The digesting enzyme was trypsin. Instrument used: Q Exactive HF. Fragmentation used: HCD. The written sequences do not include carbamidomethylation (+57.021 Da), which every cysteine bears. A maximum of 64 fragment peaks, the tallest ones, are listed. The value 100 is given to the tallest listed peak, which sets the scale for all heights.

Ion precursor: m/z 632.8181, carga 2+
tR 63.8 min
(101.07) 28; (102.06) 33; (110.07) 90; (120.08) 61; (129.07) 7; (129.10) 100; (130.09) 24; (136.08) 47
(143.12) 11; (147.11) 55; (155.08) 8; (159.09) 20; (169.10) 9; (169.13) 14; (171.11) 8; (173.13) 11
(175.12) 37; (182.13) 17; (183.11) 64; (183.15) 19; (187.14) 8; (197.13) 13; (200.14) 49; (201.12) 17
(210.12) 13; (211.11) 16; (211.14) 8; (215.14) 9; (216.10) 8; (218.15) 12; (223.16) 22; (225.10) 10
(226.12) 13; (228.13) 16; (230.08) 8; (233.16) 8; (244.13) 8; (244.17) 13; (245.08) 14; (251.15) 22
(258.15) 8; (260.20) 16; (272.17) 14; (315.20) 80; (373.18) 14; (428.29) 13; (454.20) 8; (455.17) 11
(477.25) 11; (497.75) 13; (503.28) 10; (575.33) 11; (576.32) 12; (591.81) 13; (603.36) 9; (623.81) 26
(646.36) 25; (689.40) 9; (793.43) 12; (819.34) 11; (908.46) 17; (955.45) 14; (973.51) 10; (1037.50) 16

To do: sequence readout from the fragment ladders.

Precursor at m/z 632.8181 and 2+, hence neutral mass 1263.622 Da.

With water plus a proton (19.018) as the starting point, the y ladder from the C-terminus reads:
y1 147.11: +128.09 = K
y2 218.15: +71.04 = A
y3 315.20: +97.05 = P
y4 428.29: +113.09 = L/I
y6 646.36: +218.07 = possibly A + M(+15.99), or M + S
y7 793.43: +147.07 = F
y8 908.46: +115.03 = D
y9 1037.50: +129.04 = E
From the last y ion to the intact peptide (MH+): 227.13 = possibly A + R, or L/I + N, or Q + V

Result: [gap 227.13]EDF[gap 218.07]LPAK, incomplete where a mass is shown. L stands for leucine or isoleucine, which have the same mass.

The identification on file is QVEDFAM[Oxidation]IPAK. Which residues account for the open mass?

227.13 = QV (calculated 227.127)
218.07 = AM[Oxidation] (calculated 218.073)
Calculated mass 1263.617 Da; observed 1263.622 Da.

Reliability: confident
Annotated peaks:
  101.07 a1
  102.06 E immonium
  120.08 F immonium
  129.10 y1-H2O
  130.09 y1-NH3
  147.11 y1
  200.14 a2
  201.12 y2-NH3
  210.12 b2-H2O
  211.11 b2-NH3
  218.15 y2
  228.13 b2
  315.20 y3
  428.29 y4
  454.20 b4-H2O
  455.17 b4-NH3
  623.81 precursor-H2O++
  646.36 y6
  793.43 y7
  819.34 b7-H2O
  908.46 y8
  1037.50 y9